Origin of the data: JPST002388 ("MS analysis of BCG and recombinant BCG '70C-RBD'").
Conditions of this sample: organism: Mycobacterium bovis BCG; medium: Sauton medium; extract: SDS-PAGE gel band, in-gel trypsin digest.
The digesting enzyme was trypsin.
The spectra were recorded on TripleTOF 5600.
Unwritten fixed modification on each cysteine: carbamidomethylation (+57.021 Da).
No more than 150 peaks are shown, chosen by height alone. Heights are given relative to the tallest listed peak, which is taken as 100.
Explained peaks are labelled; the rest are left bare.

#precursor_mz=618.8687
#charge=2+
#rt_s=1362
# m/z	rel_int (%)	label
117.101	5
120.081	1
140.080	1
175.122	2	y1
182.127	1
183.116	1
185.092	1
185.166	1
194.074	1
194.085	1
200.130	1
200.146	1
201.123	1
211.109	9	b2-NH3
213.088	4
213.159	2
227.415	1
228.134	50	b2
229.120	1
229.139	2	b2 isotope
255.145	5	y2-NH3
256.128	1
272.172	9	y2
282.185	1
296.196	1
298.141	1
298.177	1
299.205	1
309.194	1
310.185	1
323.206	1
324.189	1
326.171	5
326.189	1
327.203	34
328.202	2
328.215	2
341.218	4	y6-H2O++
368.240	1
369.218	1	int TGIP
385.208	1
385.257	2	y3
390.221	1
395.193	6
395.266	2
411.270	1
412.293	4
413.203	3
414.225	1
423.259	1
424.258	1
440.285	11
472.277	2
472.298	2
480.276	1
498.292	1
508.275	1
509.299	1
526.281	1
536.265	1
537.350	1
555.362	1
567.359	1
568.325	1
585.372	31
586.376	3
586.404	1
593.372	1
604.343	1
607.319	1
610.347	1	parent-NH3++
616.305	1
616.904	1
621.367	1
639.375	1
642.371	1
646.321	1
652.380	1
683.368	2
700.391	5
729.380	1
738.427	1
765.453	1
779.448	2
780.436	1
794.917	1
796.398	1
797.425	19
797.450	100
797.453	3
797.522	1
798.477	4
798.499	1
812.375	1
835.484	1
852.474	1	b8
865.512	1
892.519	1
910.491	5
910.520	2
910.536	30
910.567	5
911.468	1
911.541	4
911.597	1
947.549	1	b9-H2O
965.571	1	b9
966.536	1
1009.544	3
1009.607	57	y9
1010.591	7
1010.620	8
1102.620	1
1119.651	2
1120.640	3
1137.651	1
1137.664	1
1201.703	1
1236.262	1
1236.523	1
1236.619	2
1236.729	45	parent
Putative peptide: NLPGRRTGIPR, 0.90
Chemical formula: C52H93N21O14 | Monoisotopic mass: 1235.7211 Da | Precursor error: +1.4 ppm | Explained intensity: 33% | Cleavages seen: 4 of 10 | Measured neutral mass: 1235.723 Da | Residues whose order the peaks leave open: N1-L2, P3-G8